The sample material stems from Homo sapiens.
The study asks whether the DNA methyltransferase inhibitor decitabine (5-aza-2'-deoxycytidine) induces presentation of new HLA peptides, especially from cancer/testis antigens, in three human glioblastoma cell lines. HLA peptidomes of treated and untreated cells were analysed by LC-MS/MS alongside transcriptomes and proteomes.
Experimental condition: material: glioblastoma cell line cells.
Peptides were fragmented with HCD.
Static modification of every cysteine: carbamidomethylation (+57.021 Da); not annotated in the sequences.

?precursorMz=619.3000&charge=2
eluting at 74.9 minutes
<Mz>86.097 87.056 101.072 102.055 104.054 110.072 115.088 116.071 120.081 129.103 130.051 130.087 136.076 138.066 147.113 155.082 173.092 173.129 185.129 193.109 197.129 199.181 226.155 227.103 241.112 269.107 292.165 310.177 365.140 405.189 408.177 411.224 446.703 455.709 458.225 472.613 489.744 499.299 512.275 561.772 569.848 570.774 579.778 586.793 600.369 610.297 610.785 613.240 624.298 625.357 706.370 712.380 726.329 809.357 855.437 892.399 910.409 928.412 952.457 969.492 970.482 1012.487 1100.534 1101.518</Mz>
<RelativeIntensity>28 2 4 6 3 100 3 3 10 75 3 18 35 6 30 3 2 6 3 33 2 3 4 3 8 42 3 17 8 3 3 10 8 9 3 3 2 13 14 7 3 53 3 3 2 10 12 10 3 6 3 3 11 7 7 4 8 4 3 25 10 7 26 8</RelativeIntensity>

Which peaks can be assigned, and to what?
| m/z | ion |
|---|---|
| 147.113 | y1 +K |
| 310.177 | y2 +Y |
| 411.224 | y3 +T |
| 512.275 | y4 +T |
| 625.357 | y5 +I |
| 855.437 | y7 +TE |
| 969.492 | y8 +N |
| 1100.534 | y9 +M |
| 269.107 | b2 +HM |
| 613.240 | b5 +NTE |
| 726.329 | b6 +I |
| 928.412 | b8 +TT |
| 129.103 | y1-H2O |
| 130.087 | y1-NH3 |
| 292.165 | y2-H2O |
| 952.457 | y8-NH3 |
| 365.140 | b3-H2O |
| 809.357 | b7-H2O |
| 405.189 | b7-H2O++ |
| 910.409 | b8-H2O |
| 455.709 | b8-H2O++ |
| 241.112 | a2 |
| 610.297 | prec-H2O++ |
| 610.785 | prec-NH3++ |
| 458.225 | int(NTEI) |
| 86.097 | immonium L/I |
| 87.056 | immonium N |
| 102.055 | immonium E |
| 104.054 | immonium M |
| 110.072 | immonium H |
| 136.076 | immonium Y |

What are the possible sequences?
HMNTEITTYK
Certainty: firm
Other possibilities: none in contention

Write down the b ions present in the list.
b2, b5, b6 and b8.

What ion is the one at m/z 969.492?
Peak m/z 969.492 -> y8: the last 8 residues (NTEITTYK), charge 1+.